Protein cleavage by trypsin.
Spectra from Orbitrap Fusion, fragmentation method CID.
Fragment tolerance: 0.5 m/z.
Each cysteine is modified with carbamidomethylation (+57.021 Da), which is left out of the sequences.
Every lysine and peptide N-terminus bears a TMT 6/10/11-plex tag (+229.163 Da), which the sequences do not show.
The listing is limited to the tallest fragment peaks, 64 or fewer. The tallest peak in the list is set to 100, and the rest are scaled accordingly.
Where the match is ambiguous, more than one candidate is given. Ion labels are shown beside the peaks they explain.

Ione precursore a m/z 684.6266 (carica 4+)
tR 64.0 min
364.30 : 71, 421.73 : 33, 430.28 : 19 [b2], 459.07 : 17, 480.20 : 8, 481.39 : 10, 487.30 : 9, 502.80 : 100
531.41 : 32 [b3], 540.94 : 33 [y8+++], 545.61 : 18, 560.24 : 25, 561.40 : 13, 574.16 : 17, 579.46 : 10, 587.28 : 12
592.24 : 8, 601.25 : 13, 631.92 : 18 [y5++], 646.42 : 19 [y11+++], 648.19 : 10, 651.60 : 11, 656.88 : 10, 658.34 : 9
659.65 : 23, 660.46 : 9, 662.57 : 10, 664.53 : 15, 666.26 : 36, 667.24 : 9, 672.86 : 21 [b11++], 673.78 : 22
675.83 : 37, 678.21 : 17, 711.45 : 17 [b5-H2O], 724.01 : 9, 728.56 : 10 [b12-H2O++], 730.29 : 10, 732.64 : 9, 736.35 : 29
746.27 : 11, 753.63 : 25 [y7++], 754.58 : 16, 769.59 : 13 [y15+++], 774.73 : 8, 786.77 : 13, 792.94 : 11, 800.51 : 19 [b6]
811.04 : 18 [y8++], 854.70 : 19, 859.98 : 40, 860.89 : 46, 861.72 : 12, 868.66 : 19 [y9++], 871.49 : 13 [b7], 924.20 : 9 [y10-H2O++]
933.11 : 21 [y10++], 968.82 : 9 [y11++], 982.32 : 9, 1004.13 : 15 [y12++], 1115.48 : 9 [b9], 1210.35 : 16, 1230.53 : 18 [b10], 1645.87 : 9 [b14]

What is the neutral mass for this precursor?
2734.477 Da, from (m/z − 1.00728) × 4.

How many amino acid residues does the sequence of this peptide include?
The peptide is 17 residues long.

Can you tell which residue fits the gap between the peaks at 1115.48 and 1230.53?
The peaks are 115.05 apart, matching aspartate (D) with residue mass 115.03.

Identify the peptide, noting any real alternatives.
AETPTAAEDDNEGDKKK (0.99)

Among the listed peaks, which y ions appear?
y5, y7, y8, y9, y10, y11, y12 and y15.

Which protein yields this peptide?
Eukaryotic translation initiation factor 5B (EIF5B, O60841), residues 299 to 315.